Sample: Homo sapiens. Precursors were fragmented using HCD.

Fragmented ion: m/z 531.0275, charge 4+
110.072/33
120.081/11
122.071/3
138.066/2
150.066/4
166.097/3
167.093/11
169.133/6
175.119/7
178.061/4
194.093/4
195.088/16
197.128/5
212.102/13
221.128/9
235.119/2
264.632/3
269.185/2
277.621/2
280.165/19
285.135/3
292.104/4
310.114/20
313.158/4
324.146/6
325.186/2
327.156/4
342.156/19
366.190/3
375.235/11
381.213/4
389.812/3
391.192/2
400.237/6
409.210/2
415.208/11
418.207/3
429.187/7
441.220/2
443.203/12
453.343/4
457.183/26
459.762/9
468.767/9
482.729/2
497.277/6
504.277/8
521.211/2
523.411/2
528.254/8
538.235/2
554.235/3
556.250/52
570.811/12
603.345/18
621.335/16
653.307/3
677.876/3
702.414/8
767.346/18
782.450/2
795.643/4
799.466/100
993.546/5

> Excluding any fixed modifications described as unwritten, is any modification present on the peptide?
No reportable modification.

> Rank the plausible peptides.
#1 DGHFVPNITFGHPVVESLR [99%]

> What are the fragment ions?
y7 = 799.47, b5 = 556.25, H immonium = 110.07, b4 = 457.18, b3 = 310.11, int(GHF) = 342.16, b7 = 767.35, y5 = 603.35, int(GH) = 195.09, y11^2+ = 621.34, int(PN) = 212.10, y10^2+ = 570.81, int(TFGH) = 443.20, int(GH-28) = 167.09, y3 = 375.24, F immonium = 120.08, y8-18^2+ = 459.76, y8^2+ = 468.77, a5 = 528.25, y6 = 702.41, y4 = 504.28, a4 = 429.19, y1 = 175.12, y7^2+ = 400.24, int(VP-28) = 169.13, y9^2+ = 497.28, y9 = 993.55, int(VP) = 197.13, b3-18 = 292.10, b6^2+ = 327.16, y12^2+ = 677.88, b6 = 653.31, int(HF) = 285.14, int(HP) = 235.12, b5-18 = 538.24, b9-17^2+ = 482.73, int(GHFV) = 441.22, int(PNI) = 325.19

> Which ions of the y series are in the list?
y1, y3, y4, y5, y6, y7, y8, y9, y10, y11 and y12.

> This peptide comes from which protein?
Ribulose-phosphate 3-epimerase (RPE, Q96AT9), residues 40 to 58 (not unique: other genes encoding it, 1).

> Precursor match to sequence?
Computed m/z 531.0274, giving +0.3 ppm error.

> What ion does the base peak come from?
The signal at m/z 799.466 corresponds to y7, namely the last 7 residues (PVVESLR), charge 1+.